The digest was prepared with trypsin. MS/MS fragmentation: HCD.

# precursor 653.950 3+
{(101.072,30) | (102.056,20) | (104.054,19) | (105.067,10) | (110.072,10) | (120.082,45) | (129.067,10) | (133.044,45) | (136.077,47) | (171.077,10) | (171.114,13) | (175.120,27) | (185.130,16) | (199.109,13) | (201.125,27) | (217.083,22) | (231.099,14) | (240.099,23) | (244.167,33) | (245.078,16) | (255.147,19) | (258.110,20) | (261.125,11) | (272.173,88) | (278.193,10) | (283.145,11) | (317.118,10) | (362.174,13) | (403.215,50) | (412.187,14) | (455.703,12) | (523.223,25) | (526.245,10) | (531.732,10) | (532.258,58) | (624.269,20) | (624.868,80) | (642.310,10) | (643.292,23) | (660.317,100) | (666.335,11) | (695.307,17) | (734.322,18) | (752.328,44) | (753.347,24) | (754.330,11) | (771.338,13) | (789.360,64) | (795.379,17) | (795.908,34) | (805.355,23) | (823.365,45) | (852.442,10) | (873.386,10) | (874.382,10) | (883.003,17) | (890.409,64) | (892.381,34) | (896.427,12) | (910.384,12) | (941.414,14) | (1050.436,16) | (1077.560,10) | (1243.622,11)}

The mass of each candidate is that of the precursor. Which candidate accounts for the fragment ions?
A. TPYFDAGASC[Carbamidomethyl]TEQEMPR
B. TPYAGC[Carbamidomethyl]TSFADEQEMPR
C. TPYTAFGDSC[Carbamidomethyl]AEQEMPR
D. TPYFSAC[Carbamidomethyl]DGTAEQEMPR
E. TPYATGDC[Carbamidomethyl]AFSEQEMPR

A, namely TPYFDAGASC[Carbamidomethyl]TEQEMPR.

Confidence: 98%
Matched peaks:
* 175.120 = y1
* 272.173 = y2
* 403.215 = y3
* 532.258 = y4
* 660.317 = y5
* 789.360 = y6
* 890.409 = y7
* 1050.436 = y8
* 199.109 = b2
* 362.174 = b3
* 624.269 = b5
* 695.307 = b6
* 752.328 = b7
* 823.365 = b8
* 255.147 = y2-NH3
* 642.310 = y5-H2O
* 643.292 = y5-NH3
* 873.386 = y7-NH3
* 734.322 = b7-H2O
* 805.355 = b8-H2O
* 892.381 = b9-H2O
* 171.114 = a2
* 129.067 = int(AG)
* 231.099 = int(TE)
* 240.099 = int(EQ-H2O)
* 258.110 = int(EQ)
* 261.125 = int(PY)
* 523.223 = int(PYFD)
* 101.072 = imm Q
* 102.056 = imm E
* 104.054 = imm M
* 120.082 = imm F
* 133.044 = imm C(cam)
* 136.077 = imm Y
* 874.382 = y7-NH3 13C